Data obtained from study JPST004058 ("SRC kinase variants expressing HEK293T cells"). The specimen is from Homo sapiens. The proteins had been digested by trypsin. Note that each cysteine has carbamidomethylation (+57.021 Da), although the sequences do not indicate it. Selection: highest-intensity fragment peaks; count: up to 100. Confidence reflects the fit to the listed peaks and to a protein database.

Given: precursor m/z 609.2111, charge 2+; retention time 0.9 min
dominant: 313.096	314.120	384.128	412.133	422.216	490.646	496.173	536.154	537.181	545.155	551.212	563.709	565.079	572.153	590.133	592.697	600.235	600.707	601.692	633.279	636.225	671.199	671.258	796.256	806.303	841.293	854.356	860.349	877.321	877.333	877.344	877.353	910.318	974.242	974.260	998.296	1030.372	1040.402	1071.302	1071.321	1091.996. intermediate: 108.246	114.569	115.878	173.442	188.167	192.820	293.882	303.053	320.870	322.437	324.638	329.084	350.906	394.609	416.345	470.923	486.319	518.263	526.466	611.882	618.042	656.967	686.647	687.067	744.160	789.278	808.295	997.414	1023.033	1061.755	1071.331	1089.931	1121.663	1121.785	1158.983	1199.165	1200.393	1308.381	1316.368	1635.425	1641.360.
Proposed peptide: PY(ph)ACSHCDK
How sure: about even, 55%
Alternative assignments: PY(ph)ACSHCSR, less likely, 30%
More than one sequence is compatible with the scan.
Measured neutral mass: 1216.408 Da
Explained peaks for the first candidate:
600.707 → precursor-NH3++
536.154 → b8++
877.333 → y7
313.096 → a2
384.128 → a3
806.303 → y6
412.133 → b3
572.153 → b4
796.256 → b6
1071.302 → b8
789.278 → y6-NH3